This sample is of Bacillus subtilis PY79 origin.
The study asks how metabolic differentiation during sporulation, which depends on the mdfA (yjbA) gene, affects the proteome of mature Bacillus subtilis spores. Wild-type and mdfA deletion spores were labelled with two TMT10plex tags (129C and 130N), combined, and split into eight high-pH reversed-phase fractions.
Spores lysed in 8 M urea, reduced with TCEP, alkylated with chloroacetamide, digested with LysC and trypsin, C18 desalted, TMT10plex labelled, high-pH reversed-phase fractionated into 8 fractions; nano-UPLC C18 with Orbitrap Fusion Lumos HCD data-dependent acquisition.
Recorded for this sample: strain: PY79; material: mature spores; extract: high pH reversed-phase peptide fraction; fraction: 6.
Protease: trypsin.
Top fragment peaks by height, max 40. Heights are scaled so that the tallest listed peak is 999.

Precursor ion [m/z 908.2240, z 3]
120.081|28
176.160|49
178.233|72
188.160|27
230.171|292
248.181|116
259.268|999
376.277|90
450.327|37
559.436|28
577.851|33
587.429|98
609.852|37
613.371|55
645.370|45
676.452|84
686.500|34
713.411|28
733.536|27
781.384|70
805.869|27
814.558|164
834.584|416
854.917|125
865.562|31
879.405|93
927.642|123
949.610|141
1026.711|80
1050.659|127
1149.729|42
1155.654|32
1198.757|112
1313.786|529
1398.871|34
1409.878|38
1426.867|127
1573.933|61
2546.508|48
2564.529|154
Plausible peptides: {"(+229.16)-K(+229.16)VQLVGDDLFVTN(+0.98)TK(+229.16)K(+229.16)": "99%"}
Mods: a TMT 6/10/11-plex tag on the N-terminus, a TMT 6/10/11-plex tag on K1, deamidation on N13, a TMT 6/10/11-plex tag on K15 and a TMT 6/10/11-plex tag on K16 | Molecular formula: C113[13C]16H216N24[15N]4O34 | Precursor error: +1.8 ppm | Explained intensity: 55% | Cleavages seen: 14 of 15 | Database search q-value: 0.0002 | Source protein: Enolase (eno, P37869) | Species: Bacillus subtilis | Neutral mass: 2721.650 Da | Order not fixed by the main ion series: G6-D7
Fragment annotation: 120.081 imm(F), 230.171 tag ion, 376.277 y1, 559.436 a1, 587.429 b1, 686.500 b2, 733.536 y2, 814.558 b3, 834.584 y3, 927.642 b4, 949.610 y4, 1026.711 b5, 1050.659 y5, 1149.729 y6, 1198.757 b7, 1313.786 b8, 1398.871 a9, 1409.878 y8, 1426.867 b9, 1573.933 b10